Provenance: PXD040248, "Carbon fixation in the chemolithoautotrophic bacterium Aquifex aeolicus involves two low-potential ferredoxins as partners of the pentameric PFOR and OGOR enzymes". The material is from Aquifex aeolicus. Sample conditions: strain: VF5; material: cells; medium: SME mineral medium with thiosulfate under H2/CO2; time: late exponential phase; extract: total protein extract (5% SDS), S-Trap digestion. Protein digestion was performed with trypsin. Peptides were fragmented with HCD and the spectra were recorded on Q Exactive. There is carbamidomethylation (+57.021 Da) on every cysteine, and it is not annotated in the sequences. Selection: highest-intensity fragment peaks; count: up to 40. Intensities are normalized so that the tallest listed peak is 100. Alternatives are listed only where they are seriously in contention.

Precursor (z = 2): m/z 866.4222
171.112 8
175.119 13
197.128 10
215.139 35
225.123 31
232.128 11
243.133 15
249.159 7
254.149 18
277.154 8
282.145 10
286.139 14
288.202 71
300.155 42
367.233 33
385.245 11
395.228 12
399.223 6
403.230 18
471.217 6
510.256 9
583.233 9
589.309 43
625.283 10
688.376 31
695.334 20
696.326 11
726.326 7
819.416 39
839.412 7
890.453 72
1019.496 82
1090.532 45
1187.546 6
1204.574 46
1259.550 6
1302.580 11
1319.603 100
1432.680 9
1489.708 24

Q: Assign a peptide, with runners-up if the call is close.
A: ELGIDNAEAMVWDLR, 99%

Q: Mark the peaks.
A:
  171.112 LG internal
  175.119 y1
  215.139 a2
  225.123 b2-H2O
  243.133 b2
  282.145 b3-H2O
  286.139 GID internal
  288.202 y2
  300.155 b3
  395.228 b4-H2O
  399.223 LGID internal
  403.230 y3
  510.256 y8++
  589.309 y4
  625.283 b6-NH3
  688.376 y5
  695.334 b7-H2O
  819.416 y6
  890.453 y7
  1019.496 y8
  1090.532 y9
  1187.546 y10-NH3
  1204.574 y10
  1302.580 y11-NH3
  1319.603 y11
  1432.680 y12
  1489.708 y13

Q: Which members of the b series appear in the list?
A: b2 and b3.

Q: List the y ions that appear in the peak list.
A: y1, y2, y3, y4, y5, y6, y7, y8, y9, y10, y11, y12 and y13.

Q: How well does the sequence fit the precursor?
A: The error is 0.0 ppm, given a calculated m/z of 866.4222.